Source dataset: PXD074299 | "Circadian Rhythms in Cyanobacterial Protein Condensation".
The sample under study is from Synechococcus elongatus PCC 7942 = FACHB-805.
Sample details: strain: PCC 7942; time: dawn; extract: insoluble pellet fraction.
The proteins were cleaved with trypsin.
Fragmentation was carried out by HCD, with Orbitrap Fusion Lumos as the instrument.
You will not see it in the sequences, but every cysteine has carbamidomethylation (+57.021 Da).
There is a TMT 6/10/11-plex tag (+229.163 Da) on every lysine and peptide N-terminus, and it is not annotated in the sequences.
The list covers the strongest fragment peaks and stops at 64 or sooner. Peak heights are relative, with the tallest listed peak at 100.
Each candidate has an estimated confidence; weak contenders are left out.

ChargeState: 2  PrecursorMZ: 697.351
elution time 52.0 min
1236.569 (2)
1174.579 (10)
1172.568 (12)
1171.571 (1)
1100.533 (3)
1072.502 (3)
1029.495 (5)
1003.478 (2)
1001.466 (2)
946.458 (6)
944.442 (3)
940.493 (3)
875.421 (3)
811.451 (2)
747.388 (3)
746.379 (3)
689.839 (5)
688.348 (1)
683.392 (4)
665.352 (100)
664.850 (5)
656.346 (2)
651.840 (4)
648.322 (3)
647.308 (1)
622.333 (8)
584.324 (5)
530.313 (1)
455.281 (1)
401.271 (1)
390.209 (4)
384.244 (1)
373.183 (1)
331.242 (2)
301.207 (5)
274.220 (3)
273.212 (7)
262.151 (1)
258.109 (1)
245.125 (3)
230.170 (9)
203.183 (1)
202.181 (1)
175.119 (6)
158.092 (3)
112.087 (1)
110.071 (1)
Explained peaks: y1 175.119, y2 262.151, y3 390.209, y5 647.308, y6 746.379, y8 946.458, b1 301.207, b4 648.322, b5 747.388, y1-17 158.092, y2-17 245.125, y3-17 373.183, y9-64 1029.495, b2-64 384.244, b3-64 455.281, b4-64 584.324, b5-64 683.392, b6-64 811.451, b7-64 940.493, a1 273.212, prec-64(2+) 665.352, prec-18(2+) 688.348, immonium R-17 112.087, cleaved tag 230.170
Ranked matches:
* AM(ox)AEVQEQSR [0.99]
Modified residues: oxidation on M2; Formula: C53[13C]4H97N16[15N]O21S; Monoisotopic mass: 1392.6870 Da; Bonds covered: 7 of 9; From protein: Aspartate-semialdehyde dehydrogenase (asd, Q31M41); Species: Synechococcus elongatus; Precursor neutral mass: 1392.687 Da